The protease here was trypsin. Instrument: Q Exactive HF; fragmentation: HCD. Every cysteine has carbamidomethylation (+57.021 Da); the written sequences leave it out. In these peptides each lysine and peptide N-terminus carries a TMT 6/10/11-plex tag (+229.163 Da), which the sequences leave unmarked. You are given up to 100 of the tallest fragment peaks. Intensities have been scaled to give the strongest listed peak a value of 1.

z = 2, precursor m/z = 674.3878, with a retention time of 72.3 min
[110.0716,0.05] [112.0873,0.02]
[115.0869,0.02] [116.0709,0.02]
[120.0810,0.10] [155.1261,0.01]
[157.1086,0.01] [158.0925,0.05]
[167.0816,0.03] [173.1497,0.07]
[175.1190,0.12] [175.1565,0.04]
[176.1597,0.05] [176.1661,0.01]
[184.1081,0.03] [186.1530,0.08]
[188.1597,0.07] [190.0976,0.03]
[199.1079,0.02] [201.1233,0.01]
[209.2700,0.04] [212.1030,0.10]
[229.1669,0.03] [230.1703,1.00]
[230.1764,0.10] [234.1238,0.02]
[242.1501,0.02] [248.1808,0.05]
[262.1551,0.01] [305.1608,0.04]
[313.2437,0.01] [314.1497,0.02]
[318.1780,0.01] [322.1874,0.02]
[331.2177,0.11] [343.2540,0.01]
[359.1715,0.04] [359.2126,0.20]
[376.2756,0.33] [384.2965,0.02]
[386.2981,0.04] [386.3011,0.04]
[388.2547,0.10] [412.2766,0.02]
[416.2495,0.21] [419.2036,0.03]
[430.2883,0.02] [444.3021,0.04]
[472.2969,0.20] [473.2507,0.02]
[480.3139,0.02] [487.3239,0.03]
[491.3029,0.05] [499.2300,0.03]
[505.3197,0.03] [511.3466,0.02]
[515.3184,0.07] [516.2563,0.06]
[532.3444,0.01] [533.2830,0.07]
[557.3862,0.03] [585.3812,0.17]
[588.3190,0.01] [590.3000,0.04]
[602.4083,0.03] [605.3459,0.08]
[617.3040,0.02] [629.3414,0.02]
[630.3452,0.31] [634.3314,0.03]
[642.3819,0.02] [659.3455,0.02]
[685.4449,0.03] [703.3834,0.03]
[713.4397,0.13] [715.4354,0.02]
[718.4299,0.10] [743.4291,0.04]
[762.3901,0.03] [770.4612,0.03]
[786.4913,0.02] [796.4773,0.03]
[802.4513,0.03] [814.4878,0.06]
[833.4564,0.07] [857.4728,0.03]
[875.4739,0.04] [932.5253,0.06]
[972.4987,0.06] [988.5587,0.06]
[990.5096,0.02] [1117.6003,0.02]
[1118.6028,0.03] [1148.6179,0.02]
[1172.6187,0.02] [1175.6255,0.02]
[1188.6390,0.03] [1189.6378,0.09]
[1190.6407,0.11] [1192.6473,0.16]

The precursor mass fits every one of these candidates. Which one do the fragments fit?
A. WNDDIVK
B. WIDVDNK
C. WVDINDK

C: WVDINDK. Matches (b and y ions) = 4 for A, 6 for B and 12 for C.

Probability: 95%
Identified fragments: 230.17: cleaved tag, 376.28: y(1), 630.35: b(3), 416.25: b(1), 718.43: y(4), 388.25: a(1), 605.35: y(3), 833.46: y(5), 515.32: b(2), 932.53: y(6), 972.50: b(6), 491.30: y(2), 743.43: b(4), 487.32: a(2), 857.47: b(5), 715.44: a(4), 588.32: y(3)-NH3